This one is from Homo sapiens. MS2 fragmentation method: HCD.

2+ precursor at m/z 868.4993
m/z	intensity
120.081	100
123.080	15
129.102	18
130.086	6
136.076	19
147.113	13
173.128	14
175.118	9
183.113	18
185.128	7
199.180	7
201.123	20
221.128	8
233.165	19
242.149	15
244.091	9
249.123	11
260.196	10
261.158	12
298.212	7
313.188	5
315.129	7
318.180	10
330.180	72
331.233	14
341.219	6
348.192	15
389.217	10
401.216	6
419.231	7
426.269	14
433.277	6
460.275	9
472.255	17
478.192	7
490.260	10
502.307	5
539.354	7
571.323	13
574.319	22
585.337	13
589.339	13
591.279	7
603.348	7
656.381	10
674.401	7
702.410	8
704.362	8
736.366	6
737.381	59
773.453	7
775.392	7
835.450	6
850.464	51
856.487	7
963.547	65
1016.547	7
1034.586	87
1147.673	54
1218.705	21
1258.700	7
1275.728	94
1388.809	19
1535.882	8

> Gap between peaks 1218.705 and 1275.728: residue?
gap=57.023; residue=glycine (G); residue mass=57.021

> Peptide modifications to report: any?
No modifications to list.

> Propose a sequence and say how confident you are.
VTFLGALALIYNEALK
Probability: 0.99

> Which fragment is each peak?
immonium F	120.081
y1-H2O	129.102
y1-NH3	130.086
immonium Y	136.076
y1	147.113
a2	173.128
b2-H2O	183.113
int AL	185.128
b2	201.123
int TF-CO	221.128
int FL-CO	233.165
int LGA	242.149
int NE	244.091
int TF	249.123
y2	260.196
int FL	261.158
int LAL	298.212
int GALA	313.188
int NEA	315.129
int FLG	318.180
b3-H2O	330.180
y3	331.233
b3	348.192
int FLGA	389.217
int TFLG	419.231
y4	460.275
int YNEA	478.192
b6-H2O	571.323
y5	574.319
b6	589.339
b7	702.410
y6	737.381
b8	773.453
y7	850.464
y8	963.547
y9	1034.586
y10	1147.673
y11	1218.705
y12	1275.728
y13	1388.809
y14	1535.882

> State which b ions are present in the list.
b2, b3, b6, b7 and b8.

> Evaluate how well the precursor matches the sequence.
The error is -4.6 ppm relative to the theoretical m/z of 868.5033.

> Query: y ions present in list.
y1, y2, y3, y4, y5, y6, y7, y8, y9, y10, y11, y12, y13 and y14.